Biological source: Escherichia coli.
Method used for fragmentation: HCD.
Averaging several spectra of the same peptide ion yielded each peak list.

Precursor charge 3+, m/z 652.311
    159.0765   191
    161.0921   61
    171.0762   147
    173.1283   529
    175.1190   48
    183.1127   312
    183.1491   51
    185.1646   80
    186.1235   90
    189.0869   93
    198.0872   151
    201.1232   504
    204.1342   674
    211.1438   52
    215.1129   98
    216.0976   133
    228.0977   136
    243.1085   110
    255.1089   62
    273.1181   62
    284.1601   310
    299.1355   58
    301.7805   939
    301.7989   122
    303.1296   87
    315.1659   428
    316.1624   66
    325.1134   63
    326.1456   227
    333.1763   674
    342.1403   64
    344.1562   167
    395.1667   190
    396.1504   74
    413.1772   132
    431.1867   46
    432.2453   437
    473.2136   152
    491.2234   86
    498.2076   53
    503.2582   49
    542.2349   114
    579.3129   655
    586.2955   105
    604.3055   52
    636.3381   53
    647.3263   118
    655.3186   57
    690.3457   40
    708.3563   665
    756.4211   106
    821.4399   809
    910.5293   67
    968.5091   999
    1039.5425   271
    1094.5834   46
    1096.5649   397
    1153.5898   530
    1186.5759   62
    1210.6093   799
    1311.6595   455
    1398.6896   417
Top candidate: ISYIS[Phospho]TGGGAFLEFVEGK, probability 0.50; or ISY[Phospho]ISTGGGAFLEFVEGK, probability 0.25; or IS[Phospho]YISTGGGAFLEFVEGK, probability 0.20
Positional isomers that this scan does not fully resolve.
Species: Escherichia coli
Marked peaks, taking the likeliest candidate:
y8: 968.5091
y7: 821.4399
y12: 1210.6093
y2: 204.1342
y3: 333.1763
y6: 708.3563
y5: 579.3129
y11: 1153.5898
a2: 173.1283
b2: 201.1232
y13: 1311.6595
y4: 432.2453
y3-H2O: 315.1659
y10: 1096.5649
b2-H2O: 183.1127
y9: 1039.5425
internal TG: 159.0765
internal TGG-H2O: 198.0872
internal TGG: 216.0976
internal GGGA: 243.1085
y2-H2O: 186.1235
internal TGGG: 273.1181
y6-H2O: 690.3457